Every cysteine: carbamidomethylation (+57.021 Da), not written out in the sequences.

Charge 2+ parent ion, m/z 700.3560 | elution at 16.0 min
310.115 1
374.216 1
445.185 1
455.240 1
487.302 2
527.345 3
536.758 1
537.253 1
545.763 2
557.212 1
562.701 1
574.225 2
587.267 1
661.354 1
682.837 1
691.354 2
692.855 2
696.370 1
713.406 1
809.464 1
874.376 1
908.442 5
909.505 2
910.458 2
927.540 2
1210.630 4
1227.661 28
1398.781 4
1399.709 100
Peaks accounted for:
y(4): 527.345
y(6) +GE: 713.406
y(8) +TL: 927.540
y(10) +HY: 1227.661
b(3) +GDH: 310.115
b(5) +YT: 574.225
y(7)-17: 809.464
y(10)-17: 1210.630
precursor-18^2+: 691.354
precursor: 1399.709
Interpretation: GDHYTLGEPVRR, very strong, 99%
PTMs: none; Molecular formula: C60H94N20O19; Error: -2.1 ppm; Share of listed intensity explained: 82%; Cleavages seen: 6 of 11; Taxon: Brucella abortus; Measured neutral mass: 1398.697 Da

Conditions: Organism(s): Brucella abortus. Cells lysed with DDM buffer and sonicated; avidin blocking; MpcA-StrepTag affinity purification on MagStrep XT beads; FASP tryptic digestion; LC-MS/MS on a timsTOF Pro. Conditions of this sample: material: cell lysate; extract: Strep-tag affinity pull-down of MpcA (MagStrep XT beads). Digest: trypsin. Recorded on timsTOF Pro.